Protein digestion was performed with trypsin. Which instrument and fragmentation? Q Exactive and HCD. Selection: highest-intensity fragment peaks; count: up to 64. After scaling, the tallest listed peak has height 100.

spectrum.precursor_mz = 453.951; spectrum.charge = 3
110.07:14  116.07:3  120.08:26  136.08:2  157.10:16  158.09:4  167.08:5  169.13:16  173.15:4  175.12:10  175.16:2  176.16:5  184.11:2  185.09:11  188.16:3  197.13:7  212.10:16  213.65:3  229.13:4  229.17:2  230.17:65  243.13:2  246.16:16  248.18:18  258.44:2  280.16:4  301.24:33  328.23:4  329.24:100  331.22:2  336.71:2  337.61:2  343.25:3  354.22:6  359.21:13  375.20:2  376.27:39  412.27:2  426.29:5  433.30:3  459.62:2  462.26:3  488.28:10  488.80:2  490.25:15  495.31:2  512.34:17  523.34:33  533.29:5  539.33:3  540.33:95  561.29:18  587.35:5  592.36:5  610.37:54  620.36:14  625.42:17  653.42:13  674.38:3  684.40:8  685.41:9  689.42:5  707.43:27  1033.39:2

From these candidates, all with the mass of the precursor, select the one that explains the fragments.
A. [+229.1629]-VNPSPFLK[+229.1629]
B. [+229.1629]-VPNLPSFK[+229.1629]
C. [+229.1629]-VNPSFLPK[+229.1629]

Answer: B, [+229.1629]-VPNLPSFK[+229.1629]. Matches among the b and y ions: 3 for A, 9 for B and 3 for C.

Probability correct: 99%
Peak assignments:
F immonium 120.08
internal PS-CO 157.10
internal PS-H2O 167.08
internal PN-CO 184.11
internal PS 185.09
internal PN 212.10
whole tag 230.17
a1 301.24
b1 329.24
y4(2+) 354.22
y1 376.27
b2 426.29
a3 512.34
y2 523.34
b3 540.33
y3-H2O 592.36
y3 610.37
a4 625.42
b4 653.42
y4-H2O 689.42
y4 707.43